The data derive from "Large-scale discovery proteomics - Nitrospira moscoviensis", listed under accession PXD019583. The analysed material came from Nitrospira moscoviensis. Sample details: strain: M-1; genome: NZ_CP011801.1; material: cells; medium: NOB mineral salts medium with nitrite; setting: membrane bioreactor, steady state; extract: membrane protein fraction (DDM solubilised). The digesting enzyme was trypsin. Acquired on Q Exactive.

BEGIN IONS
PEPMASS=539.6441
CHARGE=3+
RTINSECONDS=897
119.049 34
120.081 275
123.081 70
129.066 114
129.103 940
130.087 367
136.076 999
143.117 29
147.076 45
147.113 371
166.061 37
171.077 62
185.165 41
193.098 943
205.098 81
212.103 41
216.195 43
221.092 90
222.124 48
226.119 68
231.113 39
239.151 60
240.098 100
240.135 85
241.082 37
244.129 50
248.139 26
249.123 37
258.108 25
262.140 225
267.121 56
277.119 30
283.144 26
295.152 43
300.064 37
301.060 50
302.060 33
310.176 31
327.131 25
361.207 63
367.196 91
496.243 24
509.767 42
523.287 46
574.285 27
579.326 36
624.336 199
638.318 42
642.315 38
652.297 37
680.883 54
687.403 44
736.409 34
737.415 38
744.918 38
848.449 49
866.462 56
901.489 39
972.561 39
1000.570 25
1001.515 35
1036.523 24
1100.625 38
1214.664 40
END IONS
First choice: KQFELVRQQVVDK
Confidence: almost certain, 99%
Calculated mass: 1615.9046 Da
Precursor mass error: +3.6 ppm
Cleavages seen: 6 of 12
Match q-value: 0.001
From protein: RNA polymerase sigma factor SigA (rpoD, A0A0K2G9K6)
Location: 234-246
Species: Nitrospira moscoviensis
Precursor neutral mass: 1615.910 Da
Residues whose order the peaks leave open: F3-Q9
Assignments:
y1	147.113
y2	262.140
y3	361.207
y11(2+)	680.883
y12(2+)	744.918
b9(2+)	579.326
y1-H2O	129.103
y1-NH3	130.087
y2-H2O	244.129
b2-H2O	239.151
b2-NH3	240.135
immonium F	120.081